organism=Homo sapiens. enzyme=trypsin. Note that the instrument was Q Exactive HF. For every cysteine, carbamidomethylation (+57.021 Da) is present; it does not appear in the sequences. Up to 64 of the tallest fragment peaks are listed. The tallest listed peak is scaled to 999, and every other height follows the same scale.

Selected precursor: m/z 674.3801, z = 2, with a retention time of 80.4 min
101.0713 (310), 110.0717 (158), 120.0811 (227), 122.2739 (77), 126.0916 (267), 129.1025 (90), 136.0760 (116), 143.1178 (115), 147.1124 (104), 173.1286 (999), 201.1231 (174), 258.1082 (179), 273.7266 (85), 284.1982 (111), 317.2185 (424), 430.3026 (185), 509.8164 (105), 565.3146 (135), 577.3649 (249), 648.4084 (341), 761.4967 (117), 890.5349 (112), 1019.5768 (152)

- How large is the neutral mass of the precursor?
  With 1.00728 as the proton mass, (m/z − 1.00728) × 2 = 1346.746 Da.

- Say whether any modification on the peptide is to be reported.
  Yes, acetylation on K10.

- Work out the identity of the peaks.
  y1 147.11, y2 317.22, y3 430.30, y4 577.36, y5 648.41, y6 761.50, y7 890.53, y8 1019.58, b2 201.12, y1-H2O 129.10, y9-H2O++ 565.31, a2 173.13, int. QE 258.11, int. LK[Acetyl] 284.20, Imm-Q 101.07, Imm-F 120.08, Imm-K(ac)-NH3 126.09, Imm-K(ac) 143.12

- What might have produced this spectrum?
  - SLQEEIAFLK[Acetyl]K, probability 99%

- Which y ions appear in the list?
  y1, y2, y3, y4, y5, y6, y7 and y8.

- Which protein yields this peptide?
  Vimentin (VIM, P08670), residues 226 to 236.